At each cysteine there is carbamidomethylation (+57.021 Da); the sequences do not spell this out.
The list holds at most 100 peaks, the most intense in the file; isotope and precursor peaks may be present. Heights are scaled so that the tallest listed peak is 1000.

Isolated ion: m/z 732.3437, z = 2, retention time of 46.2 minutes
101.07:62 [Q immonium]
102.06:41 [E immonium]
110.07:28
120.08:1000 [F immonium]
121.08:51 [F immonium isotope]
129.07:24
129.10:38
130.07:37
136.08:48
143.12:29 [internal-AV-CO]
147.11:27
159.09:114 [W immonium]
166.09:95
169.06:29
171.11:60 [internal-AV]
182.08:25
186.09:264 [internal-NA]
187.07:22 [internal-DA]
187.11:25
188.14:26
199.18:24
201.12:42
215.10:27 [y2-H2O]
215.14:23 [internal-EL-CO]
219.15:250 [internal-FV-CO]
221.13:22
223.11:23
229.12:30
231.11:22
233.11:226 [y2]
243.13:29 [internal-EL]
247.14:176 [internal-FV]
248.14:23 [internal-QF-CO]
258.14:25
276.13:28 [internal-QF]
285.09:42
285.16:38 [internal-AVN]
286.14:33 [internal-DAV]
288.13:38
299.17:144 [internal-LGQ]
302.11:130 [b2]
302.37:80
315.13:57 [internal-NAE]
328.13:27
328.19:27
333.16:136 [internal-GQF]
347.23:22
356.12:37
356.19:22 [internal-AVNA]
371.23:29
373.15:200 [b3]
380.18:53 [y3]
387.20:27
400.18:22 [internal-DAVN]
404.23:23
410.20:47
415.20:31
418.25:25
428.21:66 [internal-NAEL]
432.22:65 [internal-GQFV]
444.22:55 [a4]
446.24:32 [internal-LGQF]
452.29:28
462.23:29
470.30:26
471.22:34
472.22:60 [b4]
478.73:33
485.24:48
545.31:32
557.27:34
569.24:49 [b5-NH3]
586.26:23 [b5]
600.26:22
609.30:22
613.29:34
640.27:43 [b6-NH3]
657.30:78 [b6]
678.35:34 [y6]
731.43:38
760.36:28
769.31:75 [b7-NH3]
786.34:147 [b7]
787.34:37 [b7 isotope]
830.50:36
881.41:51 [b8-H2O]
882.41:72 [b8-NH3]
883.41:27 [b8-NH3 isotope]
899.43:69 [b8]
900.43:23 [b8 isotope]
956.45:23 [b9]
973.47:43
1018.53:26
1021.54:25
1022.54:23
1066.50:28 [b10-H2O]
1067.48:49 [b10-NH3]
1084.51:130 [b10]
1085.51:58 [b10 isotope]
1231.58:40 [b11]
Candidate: WDAVNAELGQFVD
How sure: 0.99
Calculated mass: 1462.6729 Da
Intensity explained: 74%
Precursor neutral mass: 1462.673 Da
Specificity: one end was not made by the enzyme

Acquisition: Organism of origin: Legionella pneumophila. The enzyme used for digestion was trypsin. The mass spectrometer used was Q Exactive, with HCD as the fragmentation method.